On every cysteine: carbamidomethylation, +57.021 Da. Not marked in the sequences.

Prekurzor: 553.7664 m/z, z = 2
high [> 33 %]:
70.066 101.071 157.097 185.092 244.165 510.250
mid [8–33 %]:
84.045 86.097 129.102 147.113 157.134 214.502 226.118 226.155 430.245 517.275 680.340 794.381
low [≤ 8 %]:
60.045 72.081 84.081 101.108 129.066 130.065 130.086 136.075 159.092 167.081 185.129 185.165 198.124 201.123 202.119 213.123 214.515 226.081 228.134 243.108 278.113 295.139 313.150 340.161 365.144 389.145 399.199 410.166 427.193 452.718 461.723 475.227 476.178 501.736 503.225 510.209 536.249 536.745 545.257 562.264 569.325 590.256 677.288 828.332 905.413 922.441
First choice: SPQNYSWPK [very high]
Mods: none; Formula: C51H71N13O15; Precursor error: -0.9 ppm; Protein: Glucose-6-phosphate 1-dehydrogenase (CNAG_03245, J9VSV4); Position in protein: 491-499; Residues the ladder does not order: none
Peak assignments: 147.11: y1, 244.17: y2, 430.25: y3, 517.28: y4, 680.34: y5, 794.38: y6, 922.44: y7, 461.72: y7(2+), 510.25: y8(2+), 185.09: b2, 313.15: b3, 427.19: b4, 590.26: b5, 677.29: b6, 129.10: y1-H2O, 130.09: y1-NH3, 226.16: y2-H2O, 905.41: y7-NH3, 452.72: y7-H2O(2+), 501.74: y8-NH3(2+), 167.08: b2-H2O, 295.14: b3-H2O, 410.17: b4-NH3, 60.05: a1, 157.10: a2, 399.20: a4, 562.26: a5, 545.26: prec-NH3(2+), 198.12: internal PQ-CO, 226.12: internal PQ, 243.11: internal QN, 278.11: internal NY, 340.16: internal PQN, 365.14: internal NYS, 503.23: internal PQNY, 70.07: imm(P), 84.05: imm(Q-NH3), 84.08: imm(K-NH3), 101.07: imm(Q), 101.11: imm(K), 136.08: imm(Y), 159.09: imm(W)

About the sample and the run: Species sampled: Cryptococcus neoformans VNI. The sample: strain: clinical isolate 2807 (VNI); material: cytoplasmic protein extract of yeast cells; medium: minimal medium. The protein sample was treated with trypsin for digestion. These spectra were measured on Q Exactive HF.